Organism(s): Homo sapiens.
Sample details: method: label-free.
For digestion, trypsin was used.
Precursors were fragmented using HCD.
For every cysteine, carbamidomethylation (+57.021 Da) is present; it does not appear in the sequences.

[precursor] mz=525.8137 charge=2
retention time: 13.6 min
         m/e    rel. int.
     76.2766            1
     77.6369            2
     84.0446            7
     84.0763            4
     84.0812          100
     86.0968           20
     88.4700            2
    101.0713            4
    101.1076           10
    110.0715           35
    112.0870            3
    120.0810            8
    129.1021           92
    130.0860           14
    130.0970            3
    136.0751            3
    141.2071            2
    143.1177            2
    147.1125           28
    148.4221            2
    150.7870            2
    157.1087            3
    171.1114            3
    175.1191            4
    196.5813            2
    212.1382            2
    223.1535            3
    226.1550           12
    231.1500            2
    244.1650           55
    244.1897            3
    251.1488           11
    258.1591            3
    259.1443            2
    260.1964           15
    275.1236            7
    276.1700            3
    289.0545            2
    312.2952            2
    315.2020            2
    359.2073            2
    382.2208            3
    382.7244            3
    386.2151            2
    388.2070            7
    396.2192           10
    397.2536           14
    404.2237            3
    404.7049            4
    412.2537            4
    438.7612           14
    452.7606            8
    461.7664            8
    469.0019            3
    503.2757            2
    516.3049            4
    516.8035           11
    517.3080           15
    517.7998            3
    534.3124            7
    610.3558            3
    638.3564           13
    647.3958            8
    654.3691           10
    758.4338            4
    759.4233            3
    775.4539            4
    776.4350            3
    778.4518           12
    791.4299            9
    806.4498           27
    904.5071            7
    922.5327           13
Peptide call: KFQLHHLK - 99%
Elemental formula: C50H79N15O10
Theoretical neutral mass: 1049.6134 Da
Measured neutral mass: 1049.613 Da
Order not fixed by the main ion series: none
Identified fragments: Q-NH3 immonium at 84.0446 | K-NH3 immonium at 84.0812 | L/I immonium at 86.0968 | Q immonium at 101.0713 | a1 at 101.1076 | H immonium at 110.0715 | F immonium at 120.0810 | y1-H2O at 129.1021 | y1-NH3 at 130.0860 | y1 at 147.1125 | b2-H2O at 258.1591 | b2-NH3 at 259.1443 | y2 at 260.1964 | b2 at 276.1700 | b3-H2O at 386.2151 | internal LHH at 388.2070 | b6^2 at 396.2192 | y3 at 397.2536 | b3 at 404.2237 | b7^2 at 452.7606 | y7^2 at 461.7664 | y4-H2O at 516.3049 | prec-H2O^2 at 516.8035 | b4 at 517.3080 | y4 at 534.3124 | y5 at 647.3958 | b5 at 654.3691 | y6-NH3 at 758.4338 | y6 at 775.4539 | b6 at 791.4299 | b7 at 904.5071 | y7 at 922.5327